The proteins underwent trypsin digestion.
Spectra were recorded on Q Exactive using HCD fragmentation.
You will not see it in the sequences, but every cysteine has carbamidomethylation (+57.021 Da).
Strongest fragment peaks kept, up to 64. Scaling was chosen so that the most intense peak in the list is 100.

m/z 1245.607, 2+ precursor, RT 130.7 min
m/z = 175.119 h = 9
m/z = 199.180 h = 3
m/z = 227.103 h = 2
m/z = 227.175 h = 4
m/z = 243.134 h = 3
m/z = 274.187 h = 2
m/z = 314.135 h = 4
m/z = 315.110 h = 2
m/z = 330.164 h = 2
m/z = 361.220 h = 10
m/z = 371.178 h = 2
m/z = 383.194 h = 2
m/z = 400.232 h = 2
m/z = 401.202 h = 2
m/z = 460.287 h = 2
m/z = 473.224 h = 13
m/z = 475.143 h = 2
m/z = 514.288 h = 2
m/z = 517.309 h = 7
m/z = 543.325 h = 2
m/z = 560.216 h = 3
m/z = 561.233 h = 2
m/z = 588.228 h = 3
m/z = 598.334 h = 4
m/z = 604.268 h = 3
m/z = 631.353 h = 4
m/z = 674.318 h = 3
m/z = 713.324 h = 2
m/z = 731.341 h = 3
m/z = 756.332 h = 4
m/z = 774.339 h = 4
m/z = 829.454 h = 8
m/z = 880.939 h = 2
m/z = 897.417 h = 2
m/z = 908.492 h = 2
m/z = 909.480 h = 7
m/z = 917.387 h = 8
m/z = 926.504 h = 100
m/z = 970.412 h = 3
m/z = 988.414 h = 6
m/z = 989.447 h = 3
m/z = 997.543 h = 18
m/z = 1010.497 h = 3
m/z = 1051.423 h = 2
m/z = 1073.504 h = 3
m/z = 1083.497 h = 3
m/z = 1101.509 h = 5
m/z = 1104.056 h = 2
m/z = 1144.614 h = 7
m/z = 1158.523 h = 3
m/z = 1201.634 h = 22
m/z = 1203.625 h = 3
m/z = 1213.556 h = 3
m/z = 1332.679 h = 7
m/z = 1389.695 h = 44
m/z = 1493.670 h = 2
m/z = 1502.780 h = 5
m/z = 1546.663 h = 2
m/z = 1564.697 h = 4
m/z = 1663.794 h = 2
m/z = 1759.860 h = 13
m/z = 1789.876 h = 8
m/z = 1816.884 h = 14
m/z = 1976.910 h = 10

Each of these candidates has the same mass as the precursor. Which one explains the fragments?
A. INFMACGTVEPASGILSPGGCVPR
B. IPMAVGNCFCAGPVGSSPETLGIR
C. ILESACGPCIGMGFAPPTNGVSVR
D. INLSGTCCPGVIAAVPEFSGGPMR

C; ILESACGPCIGMGFAPPTNGVSVR. Matched b and y ions by option: 1 for A, 1 for B, 26 for C and 1 for D.

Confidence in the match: fairly high
Ions assigned:
mz,ion
175.119,y1
274.187,y2
361.220,y3
460.287,y4
517.309,y5
631.353,y6
829.454,y8
926.504,y9
997.543,y10
1144.614,y11
1201.634,y12
1332.679,y13
1389.695,y14
1502.780,y15
1759.860,y17
1816.884,y18
1976.910,y19
227.175,b2
514.288,b5
674.318,b6
731.341,b7
988.414,b9
1101.509,b10
1158.523,b11
1493.670,b14
1564.697,b15
908.492,y9-H2O
909.480,y9-NH3
713.324,b7-H2O
970.412,b9-H2O
1083.497,b10-H2O
199.180,a2
243.134,LE internal
315.110,CGP internal
330.164,LES internal
371.178,PCI internal
401.202,LESA internal
475.143,CGPC internal